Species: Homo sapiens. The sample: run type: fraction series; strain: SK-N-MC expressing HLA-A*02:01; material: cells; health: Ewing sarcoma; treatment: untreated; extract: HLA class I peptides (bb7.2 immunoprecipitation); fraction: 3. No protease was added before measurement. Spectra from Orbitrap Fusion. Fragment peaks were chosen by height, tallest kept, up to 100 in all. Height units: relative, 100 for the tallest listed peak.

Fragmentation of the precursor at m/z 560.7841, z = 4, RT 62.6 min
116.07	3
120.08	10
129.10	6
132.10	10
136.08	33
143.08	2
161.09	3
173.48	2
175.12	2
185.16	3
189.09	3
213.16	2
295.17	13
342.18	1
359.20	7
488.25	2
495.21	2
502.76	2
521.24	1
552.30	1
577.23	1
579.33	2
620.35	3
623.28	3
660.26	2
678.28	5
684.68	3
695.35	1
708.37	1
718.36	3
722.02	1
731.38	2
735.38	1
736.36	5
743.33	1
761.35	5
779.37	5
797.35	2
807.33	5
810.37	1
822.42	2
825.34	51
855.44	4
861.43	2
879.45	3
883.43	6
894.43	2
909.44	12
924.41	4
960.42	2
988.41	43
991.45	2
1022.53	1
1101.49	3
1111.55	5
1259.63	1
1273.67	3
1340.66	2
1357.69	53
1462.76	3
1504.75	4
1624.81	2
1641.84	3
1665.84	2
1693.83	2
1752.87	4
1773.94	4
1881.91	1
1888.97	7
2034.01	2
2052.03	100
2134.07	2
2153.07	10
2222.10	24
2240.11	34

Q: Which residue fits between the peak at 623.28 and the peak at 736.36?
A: Gap: 113.08 | Match: leucine or isoleucine (L/I) | Residue mass: 113.08

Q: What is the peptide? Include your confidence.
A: {"STYDRIFPLRPDYQEPSR": 0.99}

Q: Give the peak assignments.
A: Imm-F (120.08) | Imm-Y (136.08) | a2 (161.09) | y1 (175.12) | b2 (189.09) | y3-NH3 (342.18) | y3 (359.20) | y4 (488.25) | internal PLRPD (579.33) | b5 (623.28) | y16³⁺ (684.68) | y17³⁺ (718.36) | b12²⁺ (731.38) | b6 (736.36) | y6 (779.37) | a7 (855.44) | b7 (883.43) | y8 (991.45) | y11-NH3 (1340.66) | y11 (1357.69) | y12 (1504.75) | b13 (1624.81) | b14 (1752.87) | y14 (1773.94) | b15 (1881.91) | y15 (1888.97) | y16-H2O (2034.01) | y16 (2052.03) | y17 (2153.07) | prec (2240.11)

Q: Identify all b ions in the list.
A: b2, b5, b6, b7, b12, b13, b14 and b15.

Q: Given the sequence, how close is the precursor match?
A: Calculated m/z: 560.7828; error: +2.3 ppm.

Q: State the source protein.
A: Discoidin domain-containing receptor 2 (DDR2, Q16832), residues 469 to 486.